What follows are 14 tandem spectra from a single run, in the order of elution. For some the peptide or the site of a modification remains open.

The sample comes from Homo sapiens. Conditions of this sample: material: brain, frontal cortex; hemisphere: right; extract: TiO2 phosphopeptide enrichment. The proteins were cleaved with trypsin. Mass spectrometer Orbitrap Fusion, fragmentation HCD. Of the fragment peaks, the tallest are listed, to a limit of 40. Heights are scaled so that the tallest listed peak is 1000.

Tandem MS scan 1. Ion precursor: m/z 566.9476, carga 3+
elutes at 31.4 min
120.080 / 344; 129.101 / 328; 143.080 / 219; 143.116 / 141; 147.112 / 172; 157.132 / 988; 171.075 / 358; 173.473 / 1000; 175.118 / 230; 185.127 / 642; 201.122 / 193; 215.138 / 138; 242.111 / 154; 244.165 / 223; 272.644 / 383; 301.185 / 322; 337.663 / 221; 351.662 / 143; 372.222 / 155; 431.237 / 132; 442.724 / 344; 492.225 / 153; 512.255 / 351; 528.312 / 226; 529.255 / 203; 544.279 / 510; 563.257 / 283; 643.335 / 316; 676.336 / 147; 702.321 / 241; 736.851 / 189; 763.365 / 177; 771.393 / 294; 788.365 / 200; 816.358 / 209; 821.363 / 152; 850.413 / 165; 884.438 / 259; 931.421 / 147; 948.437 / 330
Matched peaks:
* 171.075 = b2
* 512.255 = b11-H2O 2+
* 120.080 = immonium F
* 129.101 = y1-H2O
* 301.185 = y3
* 702.321 = b7
* 143.080 = a2
* 147.112 = y1
* 372.222 = y4
Rank 1: P(+15.99)GVMGFPGPKGNDGAPGK (confidence 50%); something unlisted (confidence 50%)

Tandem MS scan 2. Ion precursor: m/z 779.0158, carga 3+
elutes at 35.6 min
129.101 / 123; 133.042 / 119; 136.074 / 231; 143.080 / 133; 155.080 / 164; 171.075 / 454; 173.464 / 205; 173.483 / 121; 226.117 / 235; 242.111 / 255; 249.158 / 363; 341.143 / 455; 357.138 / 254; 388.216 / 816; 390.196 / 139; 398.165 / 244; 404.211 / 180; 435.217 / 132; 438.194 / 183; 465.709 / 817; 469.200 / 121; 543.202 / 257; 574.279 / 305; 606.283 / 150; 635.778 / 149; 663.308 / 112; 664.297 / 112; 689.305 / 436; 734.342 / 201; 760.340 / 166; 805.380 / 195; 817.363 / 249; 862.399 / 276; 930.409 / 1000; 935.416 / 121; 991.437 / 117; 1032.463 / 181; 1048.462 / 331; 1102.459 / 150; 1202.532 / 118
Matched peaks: none
Rank 1: unidentified

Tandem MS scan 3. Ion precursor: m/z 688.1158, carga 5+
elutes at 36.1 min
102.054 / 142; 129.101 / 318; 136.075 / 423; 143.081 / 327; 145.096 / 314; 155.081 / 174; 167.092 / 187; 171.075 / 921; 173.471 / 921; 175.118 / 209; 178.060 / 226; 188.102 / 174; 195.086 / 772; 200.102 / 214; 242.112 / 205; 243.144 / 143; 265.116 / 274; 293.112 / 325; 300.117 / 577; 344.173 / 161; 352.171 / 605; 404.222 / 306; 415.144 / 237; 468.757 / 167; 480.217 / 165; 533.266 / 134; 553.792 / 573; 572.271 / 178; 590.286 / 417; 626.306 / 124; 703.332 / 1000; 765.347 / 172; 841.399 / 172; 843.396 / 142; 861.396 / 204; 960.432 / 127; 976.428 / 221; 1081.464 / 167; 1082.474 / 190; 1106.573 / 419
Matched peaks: none
Rank 1: unknown

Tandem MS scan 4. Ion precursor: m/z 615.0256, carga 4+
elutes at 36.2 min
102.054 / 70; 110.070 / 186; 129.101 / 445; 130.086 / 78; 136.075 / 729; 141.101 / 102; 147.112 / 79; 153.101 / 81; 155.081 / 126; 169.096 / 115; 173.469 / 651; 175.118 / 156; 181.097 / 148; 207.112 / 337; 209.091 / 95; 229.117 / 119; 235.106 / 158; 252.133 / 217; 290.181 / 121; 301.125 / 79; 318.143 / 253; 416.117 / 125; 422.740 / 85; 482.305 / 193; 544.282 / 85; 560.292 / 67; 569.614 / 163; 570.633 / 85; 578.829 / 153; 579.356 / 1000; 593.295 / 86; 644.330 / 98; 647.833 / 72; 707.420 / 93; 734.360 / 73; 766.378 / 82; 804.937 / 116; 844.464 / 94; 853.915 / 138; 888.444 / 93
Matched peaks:
* 579.356 = y5
* 136.075 = immonium Y
* 207.112 = a2
* 318.143 = b3-H3PO4
* 482.305 = y4
* 110.070 = immonium H
* 235.106 = b2
* 175.118 = y1
* 578.829 = y10 2+
* 416.117 = b3
* 290.181 = y5 2+
* 169.096 = internal-PA
* 141.101 = internal-PA-CO
* 844.464 = y7
* 888.444 = y16-H3PO4 2+
* 707.420 = y6
* 422.740 = y7 2+
Rank 1: YAT(+79.97)PAPSAKS(+79.97)S(+79.97)PSKHQPPPIR (confidence 40%); YAT(+79.97)PAPS(+79.97)AKSS(+79.97)PSKHQPPPIR (confidence 35%); YAT(+79.97)PAPS(+79.97)AKS(+79.97)SPSKHQPPPIR (confidence 10%); something unlisted (confidence 15%)
The fragments leave the site open.

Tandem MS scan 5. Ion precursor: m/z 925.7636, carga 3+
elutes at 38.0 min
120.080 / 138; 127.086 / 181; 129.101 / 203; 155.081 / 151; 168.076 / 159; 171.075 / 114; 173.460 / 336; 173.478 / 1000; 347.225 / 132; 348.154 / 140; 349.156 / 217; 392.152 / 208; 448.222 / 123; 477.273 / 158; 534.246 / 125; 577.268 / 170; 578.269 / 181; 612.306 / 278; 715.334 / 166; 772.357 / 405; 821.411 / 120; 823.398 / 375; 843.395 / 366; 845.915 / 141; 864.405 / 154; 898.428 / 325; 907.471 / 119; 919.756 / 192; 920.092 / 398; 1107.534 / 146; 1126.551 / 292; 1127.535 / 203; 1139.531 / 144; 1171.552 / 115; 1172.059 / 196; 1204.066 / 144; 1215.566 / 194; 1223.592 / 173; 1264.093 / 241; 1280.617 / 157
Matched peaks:
* 772.357 = y8
* 920.092 = p-NH3 3+
* 843.395 = y9
* 1126.551 = y12
* 612.306 = y13 2+
* 919.756 = p-H2O 3+
* 1223.592 = y13
* 715.334 = y7
* 168.076 = b2-H2O
* 1280.617 = y14
* 1139.531 = y24 2+
* 448.222 = y4
Rank 1: QGPSGASGERGPP(+15.99)GP(+15.99)MGPP(+15.99)GLAGPP(+15.99)GESGR (confidence 10%); QGPSGASGERGP(+15.99)P(+15.99)GPMGPP(+15.99)GLAGPP(+15.99)GESGR (confidence 10%); QGPSGASGERGPP(+15.99)GPM(+15.99)GPP(+15.99)GLAGPP(+15.99)GESGR (confidence 10%); something unlisted (confidence 70%)
The fragments leave the site open.

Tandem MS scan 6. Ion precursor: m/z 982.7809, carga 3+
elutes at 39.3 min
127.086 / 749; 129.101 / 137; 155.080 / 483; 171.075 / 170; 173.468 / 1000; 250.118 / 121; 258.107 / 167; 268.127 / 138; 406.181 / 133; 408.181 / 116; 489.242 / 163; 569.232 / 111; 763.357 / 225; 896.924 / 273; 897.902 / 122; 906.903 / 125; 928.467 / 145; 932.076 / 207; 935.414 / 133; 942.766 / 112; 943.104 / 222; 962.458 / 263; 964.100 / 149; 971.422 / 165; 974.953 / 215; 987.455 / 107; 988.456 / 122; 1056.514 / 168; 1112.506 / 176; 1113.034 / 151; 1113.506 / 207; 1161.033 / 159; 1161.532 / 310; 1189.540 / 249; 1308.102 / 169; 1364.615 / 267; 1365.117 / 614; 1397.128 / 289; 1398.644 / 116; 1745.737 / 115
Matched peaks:
* 127.086 = a2
* 155.080 = b2
* 1161.532 = y25 2+ 13C
* 1189.540 = y26 2+
* 1112.506 = y24 2+
* 258.107 = internal-EGA
* 489.242 = y5
* 1161.033 = y25 2+
* 268.127 = b3
* 935.414 = y20 2+
* 906.903 = y19 2+
* 897.902 = y19-H2O 2+
* 988.456 = b11-H2O
* 250.118 = b3-H2O
* 569.232 = b6
Rank 1: GPP(+15.99)GPM(+15.99)GPP(+15.99)GLAGP(+15.99)PGESGREGAP(+15.99)GAEGSP(+15.99)GR (confidence 20%); GPP(+15.99)GP(+15.99)MGPP(+15.99)GLAGP(+15.99)PGESGREGAP(+15.99)GAEGSP(+15.99)GR (confidence 10%); GPPGP(+15.99)M(+15.99)GPP(+15.99)GLAGPP(+15.99)GESGREGAP(+15.99)GAEGSP(+15.99)GR (confidence 5%); something unlisted (confidence 65%)
The fragments leave the site open.

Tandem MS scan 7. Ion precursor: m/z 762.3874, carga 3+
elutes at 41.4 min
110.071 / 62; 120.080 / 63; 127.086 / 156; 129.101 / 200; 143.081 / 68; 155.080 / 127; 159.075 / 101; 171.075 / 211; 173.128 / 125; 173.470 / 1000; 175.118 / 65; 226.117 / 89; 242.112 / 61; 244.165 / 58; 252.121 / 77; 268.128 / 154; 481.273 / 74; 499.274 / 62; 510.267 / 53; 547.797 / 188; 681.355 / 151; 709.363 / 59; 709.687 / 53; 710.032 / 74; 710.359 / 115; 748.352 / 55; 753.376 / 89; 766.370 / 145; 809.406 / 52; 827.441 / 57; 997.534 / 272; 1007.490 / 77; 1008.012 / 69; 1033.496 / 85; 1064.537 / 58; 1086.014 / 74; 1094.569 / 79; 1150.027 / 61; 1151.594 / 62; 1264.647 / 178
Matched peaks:
* 997.534 = y10
* 547.797 = y11 2+
* 1264.647 = y13
* 268.128 = internal-GPP(+15.99)
* 681.355 = y14 2+
* 159.075 = b2
* 226.117 = internal-GPA
* 753.376 = y16 2+
* 175.118 = y1
* 1151.594 = y12
* 499.274 = y10 2+
* 242.112 = internal-GPS
Rank 1: TGPP(+15.99)GPSGISGPP(+15.99)GPP(+15.99)GPAGKEGLR (confidence 30%); something unlisted (confidence 70%)

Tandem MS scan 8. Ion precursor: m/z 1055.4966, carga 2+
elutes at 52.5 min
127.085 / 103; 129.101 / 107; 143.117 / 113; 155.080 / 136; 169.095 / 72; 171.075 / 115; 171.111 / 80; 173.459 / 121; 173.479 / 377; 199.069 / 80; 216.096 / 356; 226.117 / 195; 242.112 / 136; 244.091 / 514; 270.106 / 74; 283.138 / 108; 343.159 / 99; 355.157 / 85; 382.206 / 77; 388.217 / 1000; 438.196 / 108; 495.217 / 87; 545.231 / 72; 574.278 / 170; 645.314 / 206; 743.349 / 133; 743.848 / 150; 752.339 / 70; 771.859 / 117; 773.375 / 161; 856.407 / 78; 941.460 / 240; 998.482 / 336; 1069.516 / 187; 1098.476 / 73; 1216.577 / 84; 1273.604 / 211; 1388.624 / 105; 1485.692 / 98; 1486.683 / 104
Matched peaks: none
Rank 1: no peptide assigned

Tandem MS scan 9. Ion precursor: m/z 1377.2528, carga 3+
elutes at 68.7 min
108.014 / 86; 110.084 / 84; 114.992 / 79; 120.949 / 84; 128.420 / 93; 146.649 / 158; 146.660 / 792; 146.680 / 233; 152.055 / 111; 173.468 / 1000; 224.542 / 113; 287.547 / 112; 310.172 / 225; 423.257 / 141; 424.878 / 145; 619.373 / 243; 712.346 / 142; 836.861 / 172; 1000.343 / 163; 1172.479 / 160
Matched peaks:
* 619.373 = y5
* 310.172 = y2
* 1000.343 = b9
* 423.257 = y3
Rank 1: IC(+57.02)DGHGC(+57.02)EAMSPSSSAAPVSSGLQS(+79.97)PTGDDVDEQPVIYK at M+1 (confidence 20%); IC(+57.02)DGHGC(+57.02)EAMS(+79.97)PSSSAAPVSSGLQSPTGDDVDEQPVIYK at M+1 (confidence 15%); something unlisted (confidence 65%)
The fragments leave the site open.

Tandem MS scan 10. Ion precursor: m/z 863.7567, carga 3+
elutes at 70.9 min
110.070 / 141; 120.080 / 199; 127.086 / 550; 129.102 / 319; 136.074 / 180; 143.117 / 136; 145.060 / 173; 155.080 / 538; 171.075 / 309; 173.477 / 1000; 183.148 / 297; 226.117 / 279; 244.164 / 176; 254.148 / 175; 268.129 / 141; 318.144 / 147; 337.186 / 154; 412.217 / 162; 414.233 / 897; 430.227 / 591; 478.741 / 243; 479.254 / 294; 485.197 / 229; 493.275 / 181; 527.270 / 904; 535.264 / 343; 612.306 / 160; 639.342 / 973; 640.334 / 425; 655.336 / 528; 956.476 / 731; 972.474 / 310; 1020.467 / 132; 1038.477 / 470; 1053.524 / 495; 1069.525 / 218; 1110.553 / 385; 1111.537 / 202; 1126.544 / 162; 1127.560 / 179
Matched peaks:
* 639.342 = y7
* 527.270 = y11 2+
* 414.233 = y4
* 956.476 = y10
* 127.086 = internal-GP-CO
* 155.080 = internal-GP
* 1053.524 = y11
* 1038.477 = b13
* 1110.553 = y12
* 129.102 = y1-H2O
* 171.075 = internal-GP(+15.99)
* 226.117 = internal-GPA
* 478.741 = y10 2+
* 485.197 = b6-H2O
* 120.080 = immonium F
* 244.164 = y2
* 254.148 = internal-VGP
* 145.060 = b2
* 318.144 = internal-P(+15.99)GF
* 268.129 = internal-GPP(+15.99)
* 1020.467 = b13-H2O
Rank 1: GSDGSVGPVGPAGP(+15.99)IGSAGPP(+15.99)GFPGAP(+15.99)GPK (confidence 15%); GSDGSVGPVGPAGP(+15.99)IGSAGPPGFP(+15.99)GAP(+15.99)GPK (confidence 10%); GSDGSVGPVGPAGPIGSAGPP(+15.99)GFP(+15.99)GAP(+15.99)GPK (confidence 5%); something unlisted (confidence 70%)
The fragments leave the site open.

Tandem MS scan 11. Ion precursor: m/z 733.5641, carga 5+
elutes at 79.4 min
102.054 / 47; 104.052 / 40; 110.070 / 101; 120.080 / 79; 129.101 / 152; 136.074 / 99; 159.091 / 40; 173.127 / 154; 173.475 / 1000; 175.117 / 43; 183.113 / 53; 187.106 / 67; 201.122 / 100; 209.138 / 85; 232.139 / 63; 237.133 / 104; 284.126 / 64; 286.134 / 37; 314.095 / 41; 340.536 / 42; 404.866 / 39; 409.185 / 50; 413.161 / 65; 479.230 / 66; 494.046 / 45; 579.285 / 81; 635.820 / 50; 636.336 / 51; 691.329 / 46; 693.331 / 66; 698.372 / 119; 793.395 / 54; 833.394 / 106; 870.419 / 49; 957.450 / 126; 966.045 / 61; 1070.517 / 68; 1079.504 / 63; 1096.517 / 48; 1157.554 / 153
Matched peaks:
* 1157.554 = y11
* 957.450 = y9
* 698.372 = y6
* 237.133 = b2
* 110.070 = immonium H
* 209.138 = a2
* 579.285 = b6
* 693.331 = b7
* 479.230 = y9 2+
* 232.139 = y2
* 1079.504 = b11
* 409.185 = b4
* 870.419 = y8
* 102.054 = immonium E
* 175.117 = y1
Rank 1: HVGDLGNVTADKDGVADVSIEDSVISLSGDHCIIGR (confidence 90%)

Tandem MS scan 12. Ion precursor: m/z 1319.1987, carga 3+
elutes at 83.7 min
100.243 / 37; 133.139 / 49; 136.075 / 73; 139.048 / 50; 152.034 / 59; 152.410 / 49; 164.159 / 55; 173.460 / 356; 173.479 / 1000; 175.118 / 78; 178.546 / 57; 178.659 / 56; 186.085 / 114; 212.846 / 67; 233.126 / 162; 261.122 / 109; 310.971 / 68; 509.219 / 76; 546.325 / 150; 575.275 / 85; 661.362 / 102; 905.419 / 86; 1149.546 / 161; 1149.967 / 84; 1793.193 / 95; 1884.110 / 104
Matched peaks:
* 1149.546 = y10
* 546.325 = y5
* 186.085 = b2
* 661.362 = y6
* 905.419 = y8
* 575.275 = y10 2+
* 175.118 = y1
* 136.075 = immonium Y
Rank 1: GQPY(+79.97)ATEWSDDESGNPFGGSETN(+0.98)GGANPFEDDSKGVR (confidence 25%); GQPY(+79.97)ATEWSDDESGNPFGGSETNGGAN(+0.98)PFEDDSKGVR (confidence 10%); something unlisted (confidence 65%)

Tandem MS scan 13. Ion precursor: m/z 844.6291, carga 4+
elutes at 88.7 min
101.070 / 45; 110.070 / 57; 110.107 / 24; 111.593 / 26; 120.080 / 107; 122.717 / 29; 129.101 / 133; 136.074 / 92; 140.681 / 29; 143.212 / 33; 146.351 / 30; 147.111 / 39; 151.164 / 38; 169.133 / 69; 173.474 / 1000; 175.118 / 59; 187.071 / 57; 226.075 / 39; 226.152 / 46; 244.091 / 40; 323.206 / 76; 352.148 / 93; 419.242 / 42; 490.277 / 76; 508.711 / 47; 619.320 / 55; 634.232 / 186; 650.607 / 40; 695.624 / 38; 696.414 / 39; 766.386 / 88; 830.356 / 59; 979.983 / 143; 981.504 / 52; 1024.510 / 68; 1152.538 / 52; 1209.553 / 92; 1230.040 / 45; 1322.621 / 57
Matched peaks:
* 634.232 = b6-H3PO4
* 979.983 = y16 2+
* 120.080 = immonium F
* 1209.553 = y10
* 766.386 = y6
* 490.277 = y4
* 323.206 = internal-PPK
* 175.118 = y1
* 830.356 = b8-H3PO4
* 1322.621 = y11
* 619.320 = y5
* 1152.538 = y9
* 508.711 = b10-H3PO4 2+
* 101.070 = immonium Q
* 419.242 = y3
* 244.091 = internal-GEG
Rank 1: SRS(+79.97)PGS(+79.97)PVGEGTGSPPKWQIGEQEFEALMR at M+1 (confidence 55%); S(+79.97)RSPGS(+79.97)PVGEGTGSPPKWQIGEQEFEALMR at M+1 (confidence 20%); S(+79.97)RS(+79.97)PGSPVGEGTGSPPKWQIGEQEFEALMR at M+1 (confidence 15%)
The fragments leave the site open.

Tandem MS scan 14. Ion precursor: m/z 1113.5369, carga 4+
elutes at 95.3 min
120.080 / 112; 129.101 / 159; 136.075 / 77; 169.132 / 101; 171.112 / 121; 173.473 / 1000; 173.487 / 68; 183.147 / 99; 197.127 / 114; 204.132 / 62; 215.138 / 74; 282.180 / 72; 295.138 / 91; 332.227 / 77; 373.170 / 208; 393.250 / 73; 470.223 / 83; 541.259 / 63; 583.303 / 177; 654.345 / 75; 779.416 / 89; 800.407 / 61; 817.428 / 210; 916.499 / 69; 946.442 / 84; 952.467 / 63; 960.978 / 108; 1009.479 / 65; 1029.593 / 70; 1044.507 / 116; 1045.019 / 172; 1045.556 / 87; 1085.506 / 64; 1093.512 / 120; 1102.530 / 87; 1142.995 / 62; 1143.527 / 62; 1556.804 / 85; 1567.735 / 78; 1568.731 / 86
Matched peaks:
* 817.428 = y7
* 373.170 = b4
* 583.303 = b6
* 129.101 = y1-H2O
* 171.112 = b2
* 1093.512 = y20-H3PO4 2+
* 960.978 = b18-H2O 2+
* 1556.804 = y14
* 946.442 = b9
* 470.223 = b5
* 332.227 = y3
* 136.075 = immonium Y
* 654.345 = b7
* 282.180 = internal-PLA
* 1029.593 = y9
* 916.499 = y8
* 1009.479 = y18-H3PO4 2+
* 204.132 = y2
* 800.407 = y7-NH3
Rank 1: IGSDPLAYEPKEDLPVITIDPAS(+79.97)PQS(+79.97)PESVDLVNEELKGK at M+1 (confidence 80%); something unlisted (confidence 20%)